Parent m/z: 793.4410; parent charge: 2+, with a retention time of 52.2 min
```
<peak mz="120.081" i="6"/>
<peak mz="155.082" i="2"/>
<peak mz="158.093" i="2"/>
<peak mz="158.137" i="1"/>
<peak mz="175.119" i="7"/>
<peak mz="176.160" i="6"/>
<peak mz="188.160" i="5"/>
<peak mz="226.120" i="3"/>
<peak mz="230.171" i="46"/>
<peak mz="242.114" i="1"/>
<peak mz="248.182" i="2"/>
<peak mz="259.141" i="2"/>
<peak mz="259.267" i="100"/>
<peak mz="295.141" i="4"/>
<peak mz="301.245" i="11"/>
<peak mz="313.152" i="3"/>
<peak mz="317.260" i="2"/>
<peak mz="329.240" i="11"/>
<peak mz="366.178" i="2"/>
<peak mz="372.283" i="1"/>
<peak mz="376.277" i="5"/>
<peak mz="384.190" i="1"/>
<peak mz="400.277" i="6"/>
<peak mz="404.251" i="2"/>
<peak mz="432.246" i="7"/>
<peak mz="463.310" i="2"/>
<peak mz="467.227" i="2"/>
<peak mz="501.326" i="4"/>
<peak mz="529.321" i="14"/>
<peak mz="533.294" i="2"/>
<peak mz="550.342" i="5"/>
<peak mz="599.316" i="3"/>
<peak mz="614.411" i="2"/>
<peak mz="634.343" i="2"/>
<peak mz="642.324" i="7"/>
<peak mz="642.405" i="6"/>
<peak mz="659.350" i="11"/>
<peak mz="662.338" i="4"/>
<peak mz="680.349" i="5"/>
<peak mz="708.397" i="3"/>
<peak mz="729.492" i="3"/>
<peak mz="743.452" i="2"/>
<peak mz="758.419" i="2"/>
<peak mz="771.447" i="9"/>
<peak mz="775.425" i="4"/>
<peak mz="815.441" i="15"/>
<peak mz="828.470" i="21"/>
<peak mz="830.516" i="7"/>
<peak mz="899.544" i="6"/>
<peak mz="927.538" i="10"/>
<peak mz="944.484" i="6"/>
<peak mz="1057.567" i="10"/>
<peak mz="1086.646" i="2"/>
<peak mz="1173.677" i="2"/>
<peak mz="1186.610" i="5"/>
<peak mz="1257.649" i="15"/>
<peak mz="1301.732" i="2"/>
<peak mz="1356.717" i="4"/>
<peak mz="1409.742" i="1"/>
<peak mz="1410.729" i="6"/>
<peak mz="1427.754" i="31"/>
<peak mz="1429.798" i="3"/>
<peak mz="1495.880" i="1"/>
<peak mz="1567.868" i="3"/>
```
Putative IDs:
1) (tmt)-VAELEGVPGASATR	0.99
Modified residues: a TMT 6/10/11-plex tag on the N-terminus | Elemental formula: C65[13C]4H117N18[15N]O23 | Calculated monoisotopic mass: 1584.8674 Da | Precursor error: +0.0 ppm | Intensity explained: 50% | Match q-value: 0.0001 | Source protein: Ribose import binding protein RbsB (rbsB, P36949) | Protein's organism: Bacillus subtilis | Measured neutral mass: 1584.867 Da | Order not fixed by the main ion series: P8-T13
Explained peaks:
```
<peak mz="120.081" i="6"/> none
<peak mz="155.082" i="2"/> none
<peak mz="158.093" i="2"/> y1-NH3
<peak mz="158.137" i="1"/> none
<peak mz="175.119" i="7"/> y1
<peak mz="176.160" i="6"/> none
<peak mz="188.160" i="5"/> none
<peak mz="226.120" i="3"/> PGA internal
<peak mz="230.171" i="46"/> intact tag
<peak mz="242.114" i="1"/> none
<peak mz="248.182" i="2"/> none
<peak mz="259.141" i="2"/> y2-NH3
<peak mz="259.267" i="100"/> none
<peak mz="295.141" i="4"/> none
<peak mz="301.245" i="11"/> a1
<peak mz="313.152" i="3"/> PGAS internal
<peak mz="317.260" i="2"/> none
<peak mz="329.240" i="11"/> b1
<peak mz="366.178" i="2"/> none
<peak mz="372.283" i="1"/> a2
<peak mz="376.277" i="5"/> none
<peak mz="384.190" i="1"/> PGASA internal
<peak mz="400.277" i="6"/> b2
<peak mz="404.251" i="2"/> none
<peak mz="432.246" i="7"/> none
<peak mz="463.310" i="2"/> none
<peak mz="467.227" i="2"/> none
<peak mz="501.326" i="4"/> a3
<peak mz="529.321" i="14"/> b3
<peak mz="533.294" i="2"/> none
<peak mz="550.342" i="5"/> none
<peak mz="599.316" i="3"/> none
<peak mz="614.411" i="2"/> a4
<peak mz="634.343" i="2"/> none
<peak mz="642.324" i="7"/> y7-NH3
<peak mz="642.405" i="6"/> b4
<peak mz="659.350" i="11"/> y7
<peak mz="662.338" i="4"/> none
<peak mz="680.349" i="5"/> none
<peak mz="708.397" i="3"/> none
<peak mz="729.492" i="3"/> none
<peak mz="743.452" i="2"/> a5
<peak mz="758.419" i="2"/> y8
<peak mz="771.447" i="9"/> b5
<peak mz="775.425" i="4"/> none
<peak mz="815.441" i="15"/> y9
<peak mz="828.470" i="21"/> b6
<peak mz="830.516" i="7"/> none
<peak mz="899.544" i="6"/> a7
<peak mz="927.538" i="10"/> b7
<peak mz="944.484" i="6"/> y10
<peak mz="1057.567" i="10"/> y11
<peak mz="1086.646" i="2"/> none
<peak mz="1173.677" i="2"/> none
<peak mz="1186.610" i="5"/> y12
<peak mz="1257.649" i="15"/> y13
<peak mz="1301.732" i="2"/> none
<peak mz="1356.717" i="4"/> none
<peak mz="1409.742" i="1"/> none
<peak mz="1410.729" i="6"/> none
<peak mz="1427.754" i="31"/> none
<peak mz="1429.798" i="3"/> none
<peak mz="1495.880" i="1"/> none
<peak mz="1567.868" i="3"/> none
```

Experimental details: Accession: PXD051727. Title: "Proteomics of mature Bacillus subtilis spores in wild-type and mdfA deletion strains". Sample species: Bacillus subtilis PY79. Sample details: strain: PY79; material: mature spores; extract: high pH reversed-phase peptide fraction; fraction: 3. The protein sample was treated with trypsin for digestion. Instrument for these spectra: Orbitrap Fusion.